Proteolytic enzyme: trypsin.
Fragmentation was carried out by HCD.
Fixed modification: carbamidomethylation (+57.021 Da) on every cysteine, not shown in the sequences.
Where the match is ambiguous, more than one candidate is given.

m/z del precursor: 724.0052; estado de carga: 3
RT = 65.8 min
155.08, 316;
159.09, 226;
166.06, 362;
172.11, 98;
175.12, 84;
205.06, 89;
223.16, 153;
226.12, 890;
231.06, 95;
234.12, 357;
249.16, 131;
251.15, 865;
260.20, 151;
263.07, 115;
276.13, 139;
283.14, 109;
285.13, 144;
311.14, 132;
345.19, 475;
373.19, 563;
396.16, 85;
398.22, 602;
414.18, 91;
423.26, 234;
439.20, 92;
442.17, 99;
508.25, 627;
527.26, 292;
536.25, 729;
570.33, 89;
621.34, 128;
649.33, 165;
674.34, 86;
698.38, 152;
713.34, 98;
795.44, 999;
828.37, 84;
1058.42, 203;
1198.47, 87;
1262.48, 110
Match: IHFEWDDDM(+15.99)GIPGAFYIK
Estimated confidence: 0.99
Close rivals: none
Calculated monoisotopic mass: 2168.9877 Da
Matched intensity: 77%
Bonds covered: 12 of 17
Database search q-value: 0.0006
Observed mass: 2168.994 Da
Order not shown by the fragments: I1-H2, M9-G10, G13-A14, I17-K18
Marked peaks:
260.20  y2
423.26  y3
570.33  y4
698.38  y6
795.44  y7
251.15  b2
398.22  b3
527.26  b4
713.34  b5
828.37  b6
1058.42  b8
1262.48  b10
1198.47  b10-CH4SO
223.16  a2
155.08  int PG
205.06  int M(+15.99)G
226.12  int PGA
231.06  int DD
263.07  int DM(+15.99)
276.13  int GAF
283.14  int FY-CO
285.13  int HF
311.14  int FY
373.19  int PGAF
396.16  int HFE-H2O
414.18  int HFE
439.20  int GAFY
536.25  int PGAFY
649.33  int PGAFYI
159.09  immonium W